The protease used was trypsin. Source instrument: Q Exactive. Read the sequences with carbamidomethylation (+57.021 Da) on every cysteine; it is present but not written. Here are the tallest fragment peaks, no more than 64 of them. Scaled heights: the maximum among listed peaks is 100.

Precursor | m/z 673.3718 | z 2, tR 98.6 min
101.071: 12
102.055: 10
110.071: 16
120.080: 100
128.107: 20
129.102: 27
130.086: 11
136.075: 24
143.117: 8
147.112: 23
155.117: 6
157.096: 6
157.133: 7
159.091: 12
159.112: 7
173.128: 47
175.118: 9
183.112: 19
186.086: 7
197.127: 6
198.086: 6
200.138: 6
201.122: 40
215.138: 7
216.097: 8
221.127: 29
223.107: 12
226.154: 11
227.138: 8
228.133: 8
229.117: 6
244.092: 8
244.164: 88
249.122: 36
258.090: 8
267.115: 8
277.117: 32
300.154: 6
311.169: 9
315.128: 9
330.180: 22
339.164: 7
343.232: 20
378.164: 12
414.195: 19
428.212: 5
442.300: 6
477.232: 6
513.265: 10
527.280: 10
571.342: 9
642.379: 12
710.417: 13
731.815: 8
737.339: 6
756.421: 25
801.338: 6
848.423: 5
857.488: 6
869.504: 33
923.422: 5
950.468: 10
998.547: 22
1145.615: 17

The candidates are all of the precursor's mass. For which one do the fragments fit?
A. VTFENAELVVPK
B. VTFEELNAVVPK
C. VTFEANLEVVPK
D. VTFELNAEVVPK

D fits best. Matched b and y ions by option: 9 for A, 9 for B, 10 for C and 12 for D.

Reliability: confident
Assigned peaks:
  147.112 y1 +K
  244.164 y2 +P
  343.232 y3 +V
  442.300 y4 +V
  571.342 y5 +E
  642.379 y6 +A
  756.421 y7 +N
  869.504 y8 +L
  998.547 y9 +E
  1145.615 y10 +F
  201.122 b2 +VT
  477.232 b4 +FE
  129.102 y1-H2O
  130.086 y1-NH3
  226.154 y2-H2O
  227.138 y2-NH3
  183.112 b2-H2O
  330.180 b3-H2O
  173.128 a2
  186.086 int(NA)
  197.127 int(VP)
  200.138 int(LN-CO)
  221.127 int(TF-CO)
  228.133 int(LN)
  229.117 int(EV)
  249.122 int(TF)
  277.117 int(FE)
  300.154 int(AEV)
  315.128 int(NAE)
  378.164 int(TFE)
  414.195 int(NAEV)
  428.212 int(ELNA)
  102.055 imm(E)
  120.080 imm(F)